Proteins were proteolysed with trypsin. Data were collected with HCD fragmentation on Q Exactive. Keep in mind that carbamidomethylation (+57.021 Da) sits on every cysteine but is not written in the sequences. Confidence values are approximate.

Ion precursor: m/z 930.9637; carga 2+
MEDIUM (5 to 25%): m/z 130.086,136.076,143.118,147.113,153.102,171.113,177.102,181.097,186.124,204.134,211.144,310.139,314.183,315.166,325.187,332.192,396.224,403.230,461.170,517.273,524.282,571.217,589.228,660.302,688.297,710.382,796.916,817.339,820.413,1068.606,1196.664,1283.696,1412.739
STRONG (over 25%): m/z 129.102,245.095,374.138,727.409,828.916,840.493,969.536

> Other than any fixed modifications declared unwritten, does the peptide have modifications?
Yes, it carries oxidation on M4.

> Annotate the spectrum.
147.113: y1 +K, 204.134: y2 +G, 332.192: y3 +Q, 403.230: y4 +A, 517.273: y5 +N, 727.409: y7 +PL, 840.493: y8 +L, 969.536: y9 +E, 1068.606: y10 +V, 1196.664: y11 +Q, 1283.696: y12 +S, 1412.739: y13 +E, 828.916: y15^2 +PM[Oxidation], 129.102: y1-18, 130.086: y1-17, 186.124: y2-18, 314.183: y3-18, 315.166: y3-17, 710.382: y7-17, 796.916: y15-64^2, 177.102: a2, 211.144: internal LP, 245.095: internal PM[Oxidation], 325.187: internal PLN, 374.138: internal PM[Oxidation]E, 396.224: internal PLNA, 461.170: internal PM[Oxidation]ES, 524.282: internal PLNAQ, 589.228: internal PM[Oxidation]ESQ, 688.297: internal PM[Oxidation]ESQV

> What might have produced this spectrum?
GFPM[Oxidation]ESQVELPLNAQGK
Estimated probability: 99%
Alternative assignments: none close